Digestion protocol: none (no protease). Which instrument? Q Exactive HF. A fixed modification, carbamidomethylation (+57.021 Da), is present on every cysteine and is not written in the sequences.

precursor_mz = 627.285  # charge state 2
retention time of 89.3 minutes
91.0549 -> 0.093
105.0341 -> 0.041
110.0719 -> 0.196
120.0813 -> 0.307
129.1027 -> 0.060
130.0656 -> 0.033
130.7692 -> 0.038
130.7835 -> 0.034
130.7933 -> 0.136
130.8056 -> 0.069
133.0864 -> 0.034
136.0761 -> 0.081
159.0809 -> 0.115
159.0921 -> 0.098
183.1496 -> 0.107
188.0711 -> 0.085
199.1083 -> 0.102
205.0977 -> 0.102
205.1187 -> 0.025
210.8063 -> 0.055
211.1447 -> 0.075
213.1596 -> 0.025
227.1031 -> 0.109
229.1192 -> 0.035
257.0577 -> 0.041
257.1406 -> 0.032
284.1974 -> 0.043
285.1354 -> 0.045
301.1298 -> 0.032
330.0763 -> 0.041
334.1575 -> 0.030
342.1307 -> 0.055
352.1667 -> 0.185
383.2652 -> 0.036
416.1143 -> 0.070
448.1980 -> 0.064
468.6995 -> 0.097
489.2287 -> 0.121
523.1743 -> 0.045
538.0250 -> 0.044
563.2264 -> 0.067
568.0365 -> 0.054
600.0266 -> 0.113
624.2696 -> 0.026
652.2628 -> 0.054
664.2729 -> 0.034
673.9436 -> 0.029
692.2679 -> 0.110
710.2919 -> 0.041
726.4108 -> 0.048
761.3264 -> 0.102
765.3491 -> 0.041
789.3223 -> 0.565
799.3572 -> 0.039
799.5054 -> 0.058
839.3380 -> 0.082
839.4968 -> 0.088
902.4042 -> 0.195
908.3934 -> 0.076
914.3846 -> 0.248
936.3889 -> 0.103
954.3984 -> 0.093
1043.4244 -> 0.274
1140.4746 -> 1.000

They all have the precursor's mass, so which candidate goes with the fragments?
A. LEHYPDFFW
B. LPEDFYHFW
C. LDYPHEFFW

Answer: B
Matching b and y ions: 4 for A, 10 for B and 7 for C.

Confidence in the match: high, 99%
What each peak is: 110.0719 (H immonium) | 120.0813 (F immonium) | 136.0761 (Y immonium) | 159.0921 (W immonium) | 183.1496 (a2) | 199.1083 (internal-PE-CO) | 205.0977 (y1) | 211.1447 (b2) | 227.1031 (internal-PE) | 257.1406 (internal-HF-CO) | 285.1354 (internal-HF) | 301.1298 (internal-YH) | 334.1575 (y2-H2O) | 342.1307 (internal-PED) | 352.1667 (y2) | 448.1980 (internal-FYH) | 489.2287 (y3) | 563.2264 (internal-DFYH) | 652.2628 (internal-PEDFY) | 765.3491 (b6) | 789.3223 (internal-PEDFYH) | 799.3572 (y5) | 902.4042 (b7) | 914.3846 (y6) | 1043.4244 (y7) | 1140.4746 (y8)